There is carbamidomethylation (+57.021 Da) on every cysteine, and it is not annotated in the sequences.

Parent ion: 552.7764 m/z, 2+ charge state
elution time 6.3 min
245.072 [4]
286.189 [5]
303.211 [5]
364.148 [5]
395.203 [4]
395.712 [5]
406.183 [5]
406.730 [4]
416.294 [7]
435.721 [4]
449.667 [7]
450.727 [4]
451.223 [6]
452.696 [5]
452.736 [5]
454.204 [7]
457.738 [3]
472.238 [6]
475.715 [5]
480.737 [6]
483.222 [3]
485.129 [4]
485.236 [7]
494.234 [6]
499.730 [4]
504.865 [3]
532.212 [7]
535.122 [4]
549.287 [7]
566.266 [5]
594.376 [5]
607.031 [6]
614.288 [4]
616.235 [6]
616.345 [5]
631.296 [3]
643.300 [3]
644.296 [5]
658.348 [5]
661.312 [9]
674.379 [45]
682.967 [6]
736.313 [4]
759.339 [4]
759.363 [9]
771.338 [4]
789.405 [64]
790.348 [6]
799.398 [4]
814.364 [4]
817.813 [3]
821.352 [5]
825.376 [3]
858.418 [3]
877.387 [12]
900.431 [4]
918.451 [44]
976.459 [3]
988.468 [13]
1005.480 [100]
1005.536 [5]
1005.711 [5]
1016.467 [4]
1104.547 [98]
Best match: VSEDEELRK (0.99)
Elemental formula: C45H77N13O19 | Calculated monoisotopic mass: 1103.5459 Da | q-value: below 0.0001 | Protein match: Tudor and KH domain-containing protein (TDRKH, A0AAA9SM86) | Measured neutral mass: 1103.538 Da | Residues whose order the peaks leave open: R8-K9
Annotated peaks: y2-NH3 (286.189), y2 (303.211), y6 2+ (395.203), y3 (416.294), y7-H2O 2+ (450.727), y8-H2O 2+ (494.234), y5 (674.379), y6 (789.405), y7-H2O (900.431), y7 (918.451), y8-NH3 (988.468), y8 (1005.480), prec (1104.547)

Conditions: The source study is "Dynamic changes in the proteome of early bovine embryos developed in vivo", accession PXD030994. Sample species: Bos taurus. Sample details: strain: Holstein (donor dams); material: pooled embryos; setting: developed in vivo; time: 8-12 cell stage. Digestion was done with trypsin. MS used: timsTOF Pro.